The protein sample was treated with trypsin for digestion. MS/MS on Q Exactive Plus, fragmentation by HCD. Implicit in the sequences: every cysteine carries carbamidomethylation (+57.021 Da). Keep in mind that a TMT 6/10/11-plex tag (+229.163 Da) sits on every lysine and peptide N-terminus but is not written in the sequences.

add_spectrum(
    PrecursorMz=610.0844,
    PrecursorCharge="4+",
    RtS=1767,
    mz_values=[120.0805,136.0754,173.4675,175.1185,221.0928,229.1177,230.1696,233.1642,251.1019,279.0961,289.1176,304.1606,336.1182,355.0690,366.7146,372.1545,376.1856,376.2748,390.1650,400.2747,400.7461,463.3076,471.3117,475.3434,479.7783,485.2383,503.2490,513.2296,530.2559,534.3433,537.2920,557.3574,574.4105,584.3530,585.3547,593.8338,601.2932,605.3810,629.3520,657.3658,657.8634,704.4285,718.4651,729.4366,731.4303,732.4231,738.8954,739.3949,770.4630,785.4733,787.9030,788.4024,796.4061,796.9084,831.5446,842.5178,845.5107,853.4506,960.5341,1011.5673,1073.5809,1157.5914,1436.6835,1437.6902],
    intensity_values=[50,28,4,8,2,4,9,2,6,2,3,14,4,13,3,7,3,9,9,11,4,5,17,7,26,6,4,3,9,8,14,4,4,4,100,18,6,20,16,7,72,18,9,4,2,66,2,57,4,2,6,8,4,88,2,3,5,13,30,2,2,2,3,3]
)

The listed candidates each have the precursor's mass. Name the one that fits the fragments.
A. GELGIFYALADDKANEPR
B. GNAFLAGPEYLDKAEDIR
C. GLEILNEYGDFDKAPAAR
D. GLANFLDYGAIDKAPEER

D, that is, GLANFLDYGAIDKAPEER.

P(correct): 0.99
Annotated peaks: 175.1185 -> y1 +R, 304.1606 -> y2 +E, 530.2559 -> y4 +PE, 601.2932 -> y5 +A, 479.7783 -> y6++ +K, 1073.5809 -> y7 +D, 537.2920 -> y7++, 593.8338 -> y8++ +I, 629.3520 -> y9++ +A, 657.8634 -> y10++ +G, 739.3949 -> y11++ +Y, 796.9084 -> y12++ +D, 853.4506 -> y13++ +L, 400.2747 -> b2 +GL, 471.3117 -> b3 +A, 585.3547 -> b4 +N, 732.4231 -> b5 +F, 845.5107 -> b6 +L, 960.5341 -> b7 +D, 513.2296 -> y4-NH3, 787.9030 -> y12-H2O++, 788.4024 -> y12-NH3++, 557.3574 -> a4, 704.4285 -> a5, 221.0928 -> YG internal, 229.1177 -> LD internal, 251.1019 -> DY-CO internal, 279.0961 -> DY internal, 336.1182 -> DYG internal, 376.1856 -> FLD internal, 120.0805 -> imm. F, 136.0754 -> imm. Y, 230.1696 -> cleaved tag